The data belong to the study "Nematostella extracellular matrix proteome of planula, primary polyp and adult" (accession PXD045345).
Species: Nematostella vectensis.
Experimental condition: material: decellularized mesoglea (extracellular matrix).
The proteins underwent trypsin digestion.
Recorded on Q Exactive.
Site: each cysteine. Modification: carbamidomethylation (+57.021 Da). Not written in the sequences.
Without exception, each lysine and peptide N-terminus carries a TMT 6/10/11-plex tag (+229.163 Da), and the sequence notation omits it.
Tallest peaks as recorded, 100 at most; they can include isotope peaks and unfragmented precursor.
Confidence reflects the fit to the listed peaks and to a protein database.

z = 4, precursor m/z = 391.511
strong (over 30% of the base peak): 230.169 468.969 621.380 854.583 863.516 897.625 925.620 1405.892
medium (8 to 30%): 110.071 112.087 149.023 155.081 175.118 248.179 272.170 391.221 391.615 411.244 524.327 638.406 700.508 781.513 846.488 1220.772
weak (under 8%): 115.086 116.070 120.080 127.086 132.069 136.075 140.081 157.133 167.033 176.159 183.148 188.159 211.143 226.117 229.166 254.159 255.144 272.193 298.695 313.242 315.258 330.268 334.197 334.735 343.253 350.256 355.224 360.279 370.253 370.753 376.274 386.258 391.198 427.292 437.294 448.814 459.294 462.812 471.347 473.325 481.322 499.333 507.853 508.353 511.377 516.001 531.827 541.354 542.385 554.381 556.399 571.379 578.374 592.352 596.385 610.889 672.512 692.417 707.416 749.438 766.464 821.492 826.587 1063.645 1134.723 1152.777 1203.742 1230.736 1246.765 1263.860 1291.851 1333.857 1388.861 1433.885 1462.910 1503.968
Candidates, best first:
* LKPGAPLRPR (almost certain, 99%)
Mods: only the fixed ones
Theoretical neutral mass: 1562.0186 Da
Bonds covered: 8 of 9
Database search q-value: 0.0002
Protein: Calponin-homology (CH) domain-containing protein (NEMVEDRAFT_v1g239614, A7RNL3)
Position in protein: 590-599
Species: Nematostella vectensis
Precursor neutral mass: 1562.015 Da
Peaks accounted for:
112.09 → immonium R-NH3
127.09 → int PG-CO
155.08 → int PG
175.12 → y1
183.15 → int PL-CO
211.14 → int PL
226.12 → int PGA
230.17 → cleaved tag
254.16 → y2-H2O
255.14 → y2-NH3
272.17 → y2
315.26 → a1
343.25 → b1
355.22 → y6++
411.24 → y3-NH3
524.33 → y4-NH3
541.35 → y4
592.35 → int PGAPLR
610.89 → y9++
621.38 → y5-NH3
638.41 → y5
672.51 → a2
692.42 → y6-NH3
700.51 → b2
749.44 → y7-NH3
766.46 → y7
826.59 → a4
846.49 → y8-NH3
854.58 → b4
863.52 → y8
897.63 → a5
925.62 → b5
1203.74 → y9-NH3
1220.77 → y9
1263.86 → a8
1291.85 → b8